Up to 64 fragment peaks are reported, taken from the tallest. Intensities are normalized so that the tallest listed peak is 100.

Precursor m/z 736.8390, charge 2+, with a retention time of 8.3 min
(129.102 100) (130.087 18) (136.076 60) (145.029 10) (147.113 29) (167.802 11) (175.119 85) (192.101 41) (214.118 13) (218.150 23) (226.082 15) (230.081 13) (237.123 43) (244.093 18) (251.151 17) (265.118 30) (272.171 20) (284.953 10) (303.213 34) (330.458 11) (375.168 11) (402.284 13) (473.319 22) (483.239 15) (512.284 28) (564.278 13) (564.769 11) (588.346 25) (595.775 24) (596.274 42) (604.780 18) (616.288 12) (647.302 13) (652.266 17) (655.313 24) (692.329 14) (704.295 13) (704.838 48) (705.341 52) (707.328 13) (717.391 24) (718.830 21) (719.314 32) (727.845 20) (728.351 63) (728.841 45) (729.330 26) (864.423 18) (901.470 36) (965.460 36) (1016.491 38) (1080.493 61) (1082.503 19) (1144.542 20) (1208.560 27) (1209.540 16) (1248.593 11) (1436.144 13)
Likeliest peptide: YTQDTM[+15.9949]EDAVKR
P(correct): 99%
Modifications: oxidation on M6; Molecular formula: C60H97N17O24S; Theoretical neutral mass: 1471.6613 Da; Matched intensity: 49%; Protein match: von Willebrand factor A domain-containing protein 5A (Vwa5a, Q99KC8); Protein positions: 345-356; Taxon: Mus musculus; Order not fixed by the main ion series: none
Peak assignments: 175.119: y1, 1080.493: y9, 136.076: imm(Y), 705.341: prec-CH4SO 2+ isotope, 704.838: prec-CH4SO 2+, 237.123: a2, 596.274: y10-NH3 2+, 901.470: y8-CH4SO, 965.460: y8, 303.213: y2, 265.118: b2, 1208.560: y10, 588.346: y5, 595.775: y10-H2O 2+, 655.313: y11 2+, 717.391: y6, 473.319: y4, 244.093: internal QD, 864.423: y7, 604.780: y10 2+, 483.239: y8 2+, 402.284: y3, 375.168: b3-H2O

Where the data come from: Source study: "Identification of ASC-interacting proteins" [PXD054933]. Source organism: Mus musculus. Sample conditions: material: bone marrow-derived macrophages; genotype: wild type; treatment: LPS plus ATP; dose: LPS 500 ng/mL, ATP 5 mM; extract: anti-ASC immunoprecipitation. Digestion was done with trypsin. The instrument in this experiment was Q Exactive HF; ions were fragmented by HCD.